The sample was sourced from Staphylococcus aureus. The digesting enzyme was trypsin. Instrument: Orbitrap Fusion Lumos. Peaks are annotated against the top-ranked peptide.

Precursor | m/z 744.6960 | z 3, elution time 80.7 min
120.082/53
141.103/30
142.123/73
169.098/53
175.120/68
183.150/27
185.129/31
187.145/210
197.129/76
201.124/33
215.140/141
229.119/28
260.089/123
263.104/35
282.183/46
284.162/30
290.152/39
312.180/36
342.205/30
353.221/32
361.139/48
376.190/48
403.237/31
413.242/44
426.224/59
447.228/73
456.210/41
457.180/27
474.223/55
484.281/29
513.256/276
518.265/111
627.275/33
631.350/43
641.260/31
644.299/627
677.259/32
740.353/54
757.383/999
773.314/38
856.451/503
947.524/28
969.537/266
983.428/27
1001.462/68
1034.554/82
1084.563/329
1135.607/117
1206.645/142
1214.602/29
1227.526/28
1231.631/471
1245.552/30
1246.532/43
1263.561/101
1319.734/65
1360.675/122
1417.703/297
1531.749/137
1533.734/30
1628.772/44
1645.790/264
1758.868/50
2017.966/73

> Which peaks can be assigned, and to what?
175.120 y1 +R; 312.180 y2 +H; 426.224 y3 +N; 513.256 y4 +S; 644.299 y5 +M; 757.383 y6 +I; 856.451 y7 +V; 969.537 y8 +L; 1084.563 y9 +D; 1231.631 y10 +F; 1360.675 y11 +E; 1417.703 y12 +G; 1531.749 y13 +N; 1645.790 y14 +N; 1758.868 y15 +I; 2017.966 y18 +SGD; 215.140 b2 +IT; 474.223 b5 +SGD; 1001.462 b10; 1263.561 b12 +FD; 627.275 y5-NH3; 740.353 y6-NH3; 1214.602 y10-NH3; 1628.772 y14-NH3; 197.129 b2-H2O; 284.162 b3-H2O; 456.210 b5-H2O; 1245.552 b12-H2O; 1246.532 b12-NH3; 187.145 a2; 201.124 int. DI-CO; 229.119 int. DI; 260.089 int. SGD; 263.104 int. FD; 361.139 int. TSGD; 376.190 int. FDL; 120.082 imm. F

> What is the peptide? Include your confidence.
{"ITSGDINNGEFDLVIMSNHR": "99%"}

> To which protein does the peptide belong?
Universal stress protein (W8EDJ9), residues 96 to 115; it is shared, with other genes numbering 2.

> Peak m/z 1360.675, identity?
The ion at m/z 1360.675 is y11, corresponding to the last 11 residues (EFDLVIMSNHR), charge 1+.